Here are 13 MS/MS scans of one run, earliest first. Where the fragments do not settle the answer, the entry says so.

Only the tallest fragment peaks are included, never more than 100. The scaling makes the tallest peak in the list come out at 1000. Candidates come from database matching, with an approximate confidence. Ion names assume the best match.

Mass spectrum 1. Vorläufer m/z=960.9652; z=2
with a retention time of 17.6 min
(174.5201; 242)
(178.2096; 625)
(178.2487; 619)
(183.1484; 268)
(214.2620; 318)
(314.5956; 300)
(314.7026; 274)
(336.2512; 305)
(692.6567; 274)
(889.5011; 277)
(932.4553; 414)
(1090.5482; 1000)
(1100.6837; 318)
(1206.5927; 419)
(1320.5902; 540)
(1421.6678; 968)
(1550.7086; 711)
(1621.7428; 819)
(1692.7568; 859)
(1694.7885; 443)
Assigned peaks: 932.4553 [y(8)], 1090.5482 [y(10)], 1320.5902 [y(12)], 1421.6678 [y(13)], 1550.7086 [y(14)], 1621.7428 [y(15)], 1692.7568 [y(16)]
Best match: KVAAETDDGTAELSVEER isolated at M+1
Estimated confidence: probable, 90%
Mods: none | Calculated monoisotopic mass: 1918.9120 Da

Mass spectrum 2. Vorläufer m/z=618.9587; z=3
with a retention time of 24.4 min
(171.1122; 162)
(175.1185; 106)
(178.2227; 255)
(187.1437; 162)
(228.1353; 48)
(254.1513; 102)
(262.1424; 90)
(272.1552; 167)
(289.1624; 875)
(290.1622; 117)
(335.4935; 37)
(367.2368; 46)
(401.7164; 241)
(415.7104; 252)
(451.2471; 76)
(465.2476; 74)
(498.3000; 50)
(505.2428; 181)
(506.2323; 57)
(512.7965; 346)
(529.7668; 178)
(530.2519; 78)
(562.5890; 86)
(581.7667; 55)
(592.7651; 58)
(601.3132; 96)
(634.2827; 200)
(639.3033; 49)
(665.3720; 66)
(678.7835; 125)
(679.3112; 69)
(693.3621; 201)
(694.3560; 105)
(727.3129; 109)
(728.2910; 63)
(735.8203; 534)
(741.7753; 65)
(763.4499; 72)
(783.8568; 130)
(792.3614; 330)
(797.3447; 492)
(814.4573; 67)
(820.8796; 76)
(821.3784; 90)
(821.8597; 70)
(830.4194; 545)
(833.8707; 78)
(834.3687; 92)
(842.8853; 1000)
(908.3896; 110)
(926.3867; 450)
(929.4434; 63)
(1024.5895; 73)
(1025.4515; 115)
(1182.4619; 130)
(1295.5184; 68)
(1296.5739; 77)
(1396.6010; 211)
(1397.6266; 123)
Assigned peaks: none made
Best match: not identified

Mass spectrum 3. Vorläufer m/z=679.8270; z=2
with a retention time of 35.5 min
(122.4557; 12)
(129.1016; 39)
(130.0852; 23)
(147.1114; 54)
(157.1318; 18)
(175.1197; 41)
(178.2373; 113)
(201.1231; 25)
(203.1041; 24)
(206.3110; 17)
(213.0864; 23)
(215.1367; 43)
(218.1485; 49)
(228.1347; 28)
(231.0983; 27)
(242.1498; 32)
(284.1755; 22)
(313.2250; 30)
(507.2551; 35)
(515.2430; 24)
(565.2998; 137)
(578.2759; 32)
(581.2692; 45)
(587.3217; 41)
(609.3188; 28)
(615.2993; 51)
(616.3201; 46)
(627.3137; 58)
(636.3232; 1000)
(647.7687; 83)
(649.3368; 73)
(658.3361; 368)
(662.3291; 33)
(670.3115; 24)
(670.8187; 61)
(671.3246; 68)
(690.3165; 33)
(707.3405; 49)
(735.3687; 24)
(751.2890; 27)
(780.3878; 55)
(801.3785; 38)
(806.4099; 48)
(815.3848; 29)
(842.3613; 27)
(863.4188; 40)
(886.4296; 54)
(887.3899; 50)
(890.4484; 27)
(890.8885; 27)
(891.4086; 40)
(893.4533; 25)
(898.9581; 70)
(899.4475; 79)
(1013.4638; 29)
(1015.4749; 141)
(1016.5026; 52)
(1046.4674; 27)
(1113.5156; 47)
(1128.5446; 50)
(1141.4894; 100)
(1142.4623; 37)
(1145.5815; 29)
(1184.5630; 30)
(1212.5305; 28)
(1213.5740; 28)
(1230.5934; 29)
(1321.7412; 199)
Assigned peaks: 129.1016 [y(1)-H2O], 130.0852 [y(1)-NH3], 147.1114 [y(1)], 201.1231 [y(2)-NH3], 203.1041 [a(2)], 213.0864 [b(2)-H2O], 218.1485 [y(2)], 231.0983 [b(2)], 615.2993 [y(11)(2+)], 670.8187 [p-H2O(2+)], 671.3246 [p-H2O(2+)+i], 815.3848 [y(7)], 886.4296 [y(8)], 1015.4749 [y(9)], 1128.5446 [y(10)], 1141.4894 [b(10)], 1212.5305 [b(11)]
Best match: ETIEAFEVAEAK + a sodium ion in place of a proton (+21.982 Da) (site open)
Estimated confidence: probable, 90%

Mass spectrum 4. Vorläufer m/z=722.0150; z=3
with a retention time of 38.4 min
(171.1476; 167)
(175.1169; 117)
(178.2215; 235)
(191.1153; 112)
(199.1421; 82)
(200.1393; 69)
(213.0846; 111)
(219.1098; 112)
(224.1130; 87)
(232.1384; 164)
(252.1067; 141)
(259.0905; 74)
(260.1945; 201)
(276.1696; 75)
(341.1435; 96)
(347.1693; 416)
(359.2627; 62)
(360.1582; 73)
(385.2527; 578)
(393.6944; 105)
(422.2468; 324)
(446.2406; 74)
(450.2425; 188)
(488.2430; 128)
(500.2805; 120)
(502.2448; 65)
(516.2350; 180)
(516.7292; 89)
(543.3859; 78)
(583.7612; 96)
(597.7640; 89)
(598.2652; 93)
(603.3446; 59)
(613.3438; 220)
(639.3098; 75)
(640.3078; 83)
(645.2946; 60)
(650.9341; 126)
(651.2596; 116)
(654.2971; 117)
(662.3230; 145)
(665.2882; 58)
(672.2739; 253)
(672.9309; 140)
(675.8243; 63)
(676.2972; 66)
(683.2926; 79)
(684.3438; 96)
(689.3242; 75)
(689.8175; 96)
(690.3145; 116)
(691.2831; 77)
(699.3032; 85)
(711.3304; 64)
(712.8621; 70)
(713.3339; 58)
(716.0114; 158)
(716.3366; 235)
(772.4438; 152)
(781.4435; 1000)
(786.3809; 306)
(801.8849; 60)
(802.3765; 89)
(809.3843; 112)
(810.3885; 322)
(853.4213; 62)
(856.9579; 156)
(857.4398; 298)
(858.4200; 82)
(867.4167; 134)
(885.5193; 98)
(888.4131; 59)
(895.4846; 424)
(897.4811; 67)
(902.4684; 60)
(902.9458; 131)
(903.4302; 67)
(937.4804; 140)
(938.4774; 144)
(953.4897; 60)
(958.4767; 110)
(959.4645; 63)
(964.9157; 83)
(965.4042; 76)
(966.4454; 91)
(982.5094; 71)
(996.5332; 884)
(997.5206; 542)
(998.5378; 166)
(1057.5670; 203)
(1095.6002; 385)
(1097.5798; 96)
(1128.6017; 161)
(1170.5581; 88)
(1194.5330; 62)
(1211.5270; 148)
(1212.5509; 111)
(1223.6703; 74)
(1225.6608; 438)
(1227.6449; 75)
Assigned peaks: none made
Best match: unassigned

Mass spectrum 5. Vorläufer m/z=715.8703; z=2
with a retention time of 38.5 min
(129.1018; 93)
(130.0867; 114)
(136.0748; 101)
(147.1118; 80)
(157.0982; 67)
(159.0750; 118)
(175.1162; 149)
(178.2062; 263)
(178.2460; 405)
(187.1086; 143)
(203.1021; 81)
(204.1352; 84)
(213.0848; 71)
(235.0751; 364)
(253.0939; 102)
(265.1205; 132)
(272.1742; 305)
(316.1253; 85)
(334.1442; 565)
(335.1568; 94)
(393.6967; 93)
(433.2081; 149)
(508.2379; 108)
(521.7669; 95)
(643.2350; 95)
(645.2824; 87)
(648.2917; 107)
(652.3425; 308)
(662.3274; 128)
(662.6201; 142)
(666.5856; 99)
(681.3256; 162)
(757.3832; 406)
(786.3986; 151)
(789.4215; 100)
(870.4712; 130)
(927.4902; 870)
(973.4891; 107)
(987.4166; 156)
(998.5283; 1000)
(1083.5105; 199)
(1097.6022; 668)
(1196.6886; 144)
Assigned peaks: none made
Best match: none found

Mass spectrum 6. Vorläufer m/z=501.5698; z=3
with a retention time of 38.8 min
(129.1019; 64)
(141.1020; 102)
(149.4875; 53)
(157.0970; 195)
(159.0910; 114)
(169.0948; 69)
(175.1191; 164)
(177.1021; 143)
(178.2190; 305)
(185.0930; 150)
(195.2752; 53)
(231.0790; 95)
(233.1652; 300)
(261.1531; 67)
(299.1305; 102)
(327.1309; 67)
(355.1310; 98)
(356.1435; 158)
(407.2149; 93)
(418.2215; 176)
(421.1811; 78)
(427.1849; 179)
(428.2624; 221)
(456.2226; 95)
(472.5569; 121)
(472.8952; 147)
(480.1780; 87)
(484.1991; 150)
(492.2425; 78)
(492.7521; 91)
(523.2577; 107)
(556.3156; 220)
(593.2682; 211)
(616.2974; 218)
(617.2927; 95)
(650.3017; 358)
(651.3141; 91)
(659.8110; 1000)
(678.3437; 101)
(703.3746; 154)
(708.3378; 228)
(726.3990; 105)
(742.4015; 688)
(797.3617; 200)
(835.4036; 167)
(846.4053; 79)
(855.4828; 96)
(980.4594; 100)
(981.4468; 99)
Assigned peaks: 157.0970 [a(2)], 175.1191 [y(1)], 185.0930 [b(2)], 407.2149 [y(3)], 480.1780 [b(5)], 593.2682 [y(5)], 616.2974 [y(11)(2+)], 650.3017 [y(6)], 659.8110 [y(12)(2+)], 708.3378 [y(13)(2+)], 797.3617 [y(7)], 835.4036 [b(8)-H2O]
Best match: SPSGEIIFGGETMR with a sodium ion in place of a proton (+21.982 Da); the site is not settled
Estimated confidence: probable, 90%

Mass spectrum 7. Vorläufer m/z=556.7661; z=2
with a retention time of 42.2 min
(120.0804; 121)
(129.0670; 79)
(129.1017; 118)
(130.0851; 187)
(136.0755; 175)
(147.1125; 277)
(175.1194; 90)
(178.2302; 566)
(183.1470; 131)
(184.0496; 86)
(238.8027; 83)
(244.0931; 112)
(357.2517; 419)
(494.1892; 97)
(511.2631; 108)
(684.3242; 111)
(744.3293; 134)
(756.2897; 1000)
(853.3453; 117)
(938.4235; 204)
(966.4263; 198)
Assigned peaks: 120.0804 [imm F], 129.0670 [b(2)], 129.1017 [y(1)-H2O], 130.0851 [y(1)-NH3], 147.1125 [y(1)], 244.0931 [b(3)], 357.2517 [y(3)], 494.1892 [b(5)], 756.2897 [b(7)], 853.3453 [b(8)], 966.4263 [b(9)]
Best match: AGDLDFDPLK with a sodium ion in place of a proton (+21.982 Da); the site is not settled
Estimated confidence: probable, 90%

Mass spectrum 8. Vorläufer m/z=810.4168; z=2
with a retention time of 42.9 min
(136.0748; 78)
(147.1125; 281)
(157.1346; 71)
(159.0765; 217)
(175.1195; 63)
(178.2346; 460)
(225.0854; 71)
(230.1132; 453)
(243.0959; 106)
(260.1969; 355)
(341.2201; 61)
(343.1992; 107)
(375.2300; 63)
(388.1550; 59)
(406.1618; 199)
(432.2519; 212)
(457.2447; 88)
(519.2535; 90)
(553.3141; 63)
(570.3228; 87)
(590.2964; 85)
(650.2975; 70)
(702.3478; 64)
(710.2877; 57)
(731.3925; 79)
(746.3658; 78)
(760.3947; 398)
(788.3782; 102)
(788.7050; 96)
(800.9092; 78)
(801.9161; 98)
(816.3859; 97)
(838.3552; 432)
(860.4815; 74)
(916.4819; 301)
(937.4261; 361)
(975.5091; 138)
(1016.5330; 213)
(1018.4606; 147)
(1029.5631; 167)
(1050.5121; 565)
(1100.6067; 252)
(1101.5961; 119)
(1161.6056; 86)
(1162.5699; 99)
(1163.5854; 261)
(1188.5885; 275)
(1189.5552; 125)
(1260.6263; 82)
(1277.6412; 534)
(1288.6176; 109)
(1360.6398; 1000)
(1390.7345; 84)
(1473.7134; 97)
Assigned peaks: 147.1125 [y(1)], 159.0765 [b(2)], 230.1132 [b(3)], 260.1969 [y(2)], 341.2201 [internal INI], 343.1992 [b(4)], 375.2300 [y(3)], 432.2519 [y(4)], 457.2447 [b(5)], 570.3228 [b(6)], 731.3925 [y(14)(2+)], 801.9161 [p-NH3(2+)], 838.3552 [y(8)], 937.4261 [y(9)], 1016.5330 [b(10)], 1050.5121 [y(10)], 1163.5854 [y(11)], 1188.5885 [b(12)], 1260.6263 [y(12)-NH3], 1277.6412 [y(12)], 1360.6398 [b(14)], 1390.7345 [y(13)], 1473.7134 [b(15)]
Best match: SAAINIIVPDGDGDIK and a sodium ion in place of a proton (+21.982 Da), position not fixed by the fragments
Estimated confidence: probable, 90%

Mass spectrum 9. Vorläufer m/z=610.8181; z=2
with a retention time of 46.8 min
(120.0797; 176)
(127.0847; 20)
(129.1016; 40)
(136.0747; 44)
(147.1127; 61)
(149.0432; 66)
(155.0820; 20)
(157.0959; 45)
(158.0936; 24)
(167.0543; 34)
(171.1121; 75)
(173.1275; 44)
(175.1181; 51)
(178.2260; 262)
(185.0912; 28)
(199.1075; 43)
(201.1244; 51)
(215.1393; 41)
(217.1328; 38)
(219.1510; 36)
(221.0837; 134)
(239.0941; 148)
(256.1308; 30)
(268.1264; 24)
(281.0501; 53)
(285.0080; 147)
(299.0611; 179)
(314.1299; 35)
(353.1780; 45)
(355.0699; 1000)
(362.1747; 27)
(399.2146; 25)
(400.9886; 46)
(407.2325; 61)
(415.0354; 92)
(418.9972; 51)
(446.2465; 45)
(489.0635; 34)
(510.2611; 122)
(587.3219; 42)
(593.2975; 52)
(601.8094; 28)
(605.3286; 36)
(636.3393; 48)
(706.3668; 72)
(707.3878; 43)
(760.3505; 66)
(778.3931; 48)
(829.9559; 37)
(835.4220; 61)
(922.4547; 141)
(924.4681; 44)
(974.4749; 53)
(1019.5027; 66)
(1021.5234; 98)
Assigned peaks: 129.1016 [y(1)-H2O], 147.1127 [y(1)], 173.1275 [a(2)], 201.1244 [b(2)], 510.2611 [y(9)(2+)], 593.2975 [y(5)], 601.8094 [p-NH3(2+)], 706.3668 [y(6)], 835.4220 [y(7)], 922.4547 [y(8)], 1019.5027 [y(9)]
Best match: LSPSEISDMLK isolated at M+1
Estimated confidence: secure, 99%
Mods: none | Calculated monoisotopic mass: 1218.6166 Da

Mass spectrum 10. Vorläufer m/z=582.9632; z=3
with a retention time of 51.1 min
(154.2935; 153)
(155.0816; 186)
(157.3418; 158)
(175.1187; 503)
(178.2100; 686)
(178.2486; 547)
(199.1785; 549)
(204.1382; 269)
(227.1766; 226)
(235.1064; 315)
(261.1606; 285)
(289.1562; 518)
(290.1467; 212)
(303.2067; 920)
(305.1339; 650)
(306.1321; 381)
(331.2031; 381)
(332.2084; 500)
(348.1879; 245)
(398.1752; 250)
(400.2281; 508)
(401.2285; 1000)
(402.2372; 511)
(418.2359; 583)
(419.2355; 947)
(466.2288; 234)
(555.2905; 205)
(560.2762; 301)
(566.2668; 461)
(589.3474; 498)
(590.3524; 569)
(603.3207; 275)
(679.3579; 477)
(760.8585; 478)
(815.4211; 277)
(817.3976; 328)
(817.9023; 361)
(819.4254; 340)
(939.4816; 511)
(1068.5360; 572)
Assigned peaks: none made
Best match: no peptide assigned

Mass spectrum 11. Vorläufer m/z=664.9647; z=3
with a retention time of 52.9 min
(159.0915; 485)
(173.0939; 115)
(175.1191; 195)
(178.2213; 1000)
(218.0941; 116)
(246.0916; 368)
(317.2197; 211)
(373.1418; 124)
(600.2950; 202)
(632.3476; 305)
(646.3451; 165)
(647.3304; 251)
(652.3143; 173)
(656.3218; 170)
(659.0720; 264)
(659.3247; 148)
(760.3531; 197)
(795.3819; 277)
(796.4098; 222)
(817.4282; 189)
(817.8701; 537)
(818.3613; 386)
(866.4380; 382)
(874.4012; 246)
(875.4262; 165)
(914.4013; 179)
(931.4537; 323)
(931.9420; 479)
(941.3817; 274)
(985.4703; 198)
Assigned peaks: 159.0915 [imm W], 218.0941 [a(2)], 246.0916 [b(2)], 317.2197 [y(3)], 632.3476 [y(5)], 760.3531 [y(12)(2+)], 817.8701 [y(13)(2+)], 866.4380 [y(7)], 874.4012 [y(14)(2+)], 941.3817 [b(8)]
Best match: MNIDTDTQWAYWEGIK with a sodium ion in place of a proton (+21.982 Da); the site is not settled
Estimated confidence: uncertain, 40%

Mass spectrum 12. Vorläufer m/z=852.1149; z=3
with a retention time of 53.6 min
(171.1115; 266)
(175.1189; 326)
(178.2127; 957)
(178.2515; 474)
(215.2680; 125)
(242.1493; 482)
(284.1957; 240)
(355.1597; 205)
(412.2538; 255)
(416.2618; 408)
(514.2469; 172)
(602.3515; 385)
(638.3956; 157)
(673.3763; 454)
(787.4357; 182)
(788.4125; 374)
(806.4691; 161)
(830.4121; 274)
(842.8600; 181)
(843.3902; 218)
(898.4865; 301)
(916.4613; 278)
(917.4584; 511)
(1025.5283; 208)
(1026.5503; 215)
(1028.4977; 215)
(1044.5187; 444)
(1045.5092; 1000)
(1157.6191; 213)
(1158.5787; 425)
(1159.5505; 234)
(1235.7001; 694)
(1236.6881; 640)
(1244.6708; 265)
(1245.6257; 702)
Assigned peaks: 171.1115 [b(2)], 175.1189 [y(1)], 242.1493 [internal LQ], 284.1957 [b(3)], 412.2538 [b(4)], 416.2618 [y(4)], 514.2469 [y(9)-H2O(2+)], 602.3515 [y(5)], 673.3763 [y(6)], 788.4125 [y(7)], 898.4865 [b(9)], 917.4584 [y(8)], 1028.4977 [y(9)-NH3], 1045.5092 [y(9)], 1158.5787 [y(10)], 1245.6257 [y(11)]
Best match: AVLQITGNTPSNLSIQEN(+0.98)AWGLAR
Estimated confidence: secure, 98%
Mods: deamidation on N18 | Calculated monoisotopic mass: 2553.3187 Da | Mass error: +1.6 ppm

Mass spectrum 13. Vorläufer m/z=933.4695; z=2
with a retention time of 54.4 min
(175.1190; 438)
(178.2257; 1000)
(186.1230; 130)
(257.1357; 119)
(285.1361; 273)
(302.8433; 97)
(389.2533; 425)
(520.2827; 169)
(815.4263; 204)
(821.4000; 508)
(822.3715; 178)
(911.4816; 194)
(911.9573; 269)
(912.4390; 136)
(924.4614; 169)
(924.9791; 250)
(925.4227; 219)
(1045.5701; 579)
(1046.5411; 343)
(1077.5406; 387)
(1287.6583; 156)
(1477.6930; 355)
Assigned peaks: 175.1190 [y(1)], 389.2533 [y(3)], 520.2827 [b(5)], 821.4000 [y(7)], 924.4614 [p-H2O(2+)], 924.9791 [p-NH3(2+)], 1045.5701 [b(10)], 1477.6930 [b(14)]
Best match: VLLGDVTLPDGMEDTLR with a sodium ion in place of a proton (+21.982 Da); the site is not settled
Estimated confidence: outside chance, 30%

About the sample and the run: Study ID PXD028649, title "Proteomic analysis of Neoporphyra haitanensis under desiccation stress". In terms of species, the sample is from Pyropia haitanensis. The study asks how the intertidal red alga Neoporphyra haitanensis responds at the protein level to desiccation and rehydration cycling. Thalli were air-dried to set relative water contents and then rehydrated. These runs compare fully hydrated thalli with thalli dried to 5% relative water content, using label-free proteomics. The sample: material: thalli; treatment: desiccation to 5% relative water content. The proteins were cleaved with trypsin. Instrument used: Orbitrap Fusion Lumos. Fragmentation used: HCD.